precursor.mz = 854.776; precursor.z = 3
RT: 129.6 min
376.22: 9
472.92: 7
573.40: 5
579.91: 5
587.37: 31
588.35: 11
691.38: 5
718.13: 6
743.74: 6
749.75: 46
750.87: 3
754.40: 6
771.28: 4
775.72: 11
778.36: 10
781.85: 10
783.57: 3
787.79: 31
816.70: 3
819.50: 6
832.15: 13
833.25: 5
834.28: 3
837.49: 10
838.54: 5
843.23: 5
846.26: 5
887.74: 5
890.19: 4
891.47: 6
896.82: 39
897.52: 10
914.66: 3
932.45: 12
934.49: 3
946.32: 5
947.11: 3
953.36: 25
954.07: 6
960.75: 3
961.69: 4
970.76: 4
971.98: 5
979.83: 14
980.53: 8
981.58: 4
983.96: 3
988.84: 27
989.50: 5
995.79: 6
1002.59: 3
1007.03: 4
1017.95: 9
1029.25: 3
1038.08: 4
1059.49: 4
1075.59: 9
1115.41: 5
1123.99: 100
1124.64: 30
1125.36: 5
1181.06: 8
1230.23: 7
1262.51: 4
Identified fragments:
587.37	y5
718.13	y10++
775.72	y11++ +D
832.15	y12++ +I
896.82	y13++ +E
953.36	y14++ +I
1017.95	y15++ +E
1123.99	y17++ +PD
749.75	y17+++
787.79	y18+++ +N
771.28	b7
988.84	b15++
979.83	b15-H2O++ or b15-NH3++
588.35	y5 13C
Ranking:
#1 DSNPDEIEIDFETLK(+229.16)PTTLR | confident
PTMs: a TMT 6/10/11-plex tag on K15 | Theoretical neutral mass: 2561.3064 Da | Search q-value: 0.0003 | Protein match: Bromodomain-containing protein 3 (BRD3, Q15059) | Species: Homo sapiens | Measured neutral mass: 2561.306 Da | Order taken from the database: D1-S2, P4-D5, F11-K15, P16-R20

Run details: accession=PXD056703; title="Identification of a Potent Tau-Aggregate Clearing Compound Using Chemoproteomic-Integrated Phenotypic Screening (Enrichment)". This one is from Homo sapiens. Sample details: strain: SH-SY5Y; material: cell lysate; extract: streptavidin enrichment of probe-labelled proteins. Proteins were subjected to digestion with trypsin. The measurements used Orbitrap Fusion Lumos as the mass spectrometer and CID for fragmentation. Fragment tolerance: 0.5 m/z.